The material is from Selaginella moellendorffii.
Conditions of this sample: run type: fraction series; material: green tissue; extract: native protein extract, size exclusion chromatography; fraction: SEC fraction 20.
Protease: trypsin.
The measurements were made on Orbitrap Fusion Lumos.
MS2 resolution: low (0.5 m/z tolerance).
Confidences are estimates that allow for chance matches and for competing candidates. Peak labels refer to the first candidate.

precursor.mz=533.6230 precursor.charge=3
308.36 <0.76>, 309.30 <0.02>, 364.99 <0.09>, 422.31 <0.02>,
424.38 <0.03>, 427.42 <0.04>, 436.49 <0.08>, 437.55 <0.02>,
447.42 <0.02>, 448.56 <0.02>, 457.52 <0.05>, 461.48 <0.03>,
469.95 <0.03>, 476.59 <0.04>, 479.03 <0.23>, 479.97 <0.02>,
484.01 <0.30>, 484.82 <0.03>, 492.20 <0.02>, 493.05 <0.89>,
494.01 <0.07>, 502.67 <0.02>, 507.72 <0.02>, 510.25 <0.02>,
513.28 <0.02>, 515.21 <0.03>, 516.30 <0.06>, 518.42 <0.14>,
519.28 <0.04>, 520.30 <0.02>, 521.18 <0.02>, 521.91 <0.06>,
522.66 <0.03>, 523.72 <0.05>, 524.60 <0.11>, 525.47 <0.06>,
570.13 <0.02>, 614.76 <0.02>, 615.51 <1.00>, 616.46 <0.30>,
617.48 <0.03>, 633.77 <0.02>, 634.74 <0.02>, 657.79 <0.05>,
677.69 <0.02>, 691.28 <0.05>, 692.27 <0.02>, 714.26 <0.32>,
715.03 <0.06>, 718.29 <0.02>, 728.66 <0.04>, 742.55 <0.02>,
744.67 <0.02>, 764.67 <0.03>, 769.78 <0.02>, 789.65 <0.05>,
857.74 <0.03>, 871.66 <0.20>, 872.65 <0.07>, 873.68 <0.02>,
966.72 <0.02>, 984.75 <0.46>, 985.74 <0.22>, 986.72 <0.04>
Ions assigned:
mz,ion
461.48,y_5
518.42,y_6
615.51,y_7
308.36,y_7^2
728.66,y_8
364.99,y_8^2
857.74,y_9
714.26,y_14^2
764.67,y_15^2
742.55,b_7
871.66,b_8
436.49,b_8^2
984.75,b_9
493.05,b_9^2
570.13,b_11^2
484.01,b_9-H2O^2
519.28,y_6 isotope
616.46,y_7 isotope
872.65,b_8 isotope
985.74,b_9 isotope
Best candidate: ATLAHTFELPGGASVK (very strong, 99%)
Mods: none; Monoisotopic mass: 1597.8464 Da; Mass error: +0.5 ppm; Cleavages seen: 7 of 15; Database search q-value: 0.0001; Precursor neutral mass: 1597.847 Da; Residues whose order the peaks leave open: L3-F7, G12-K16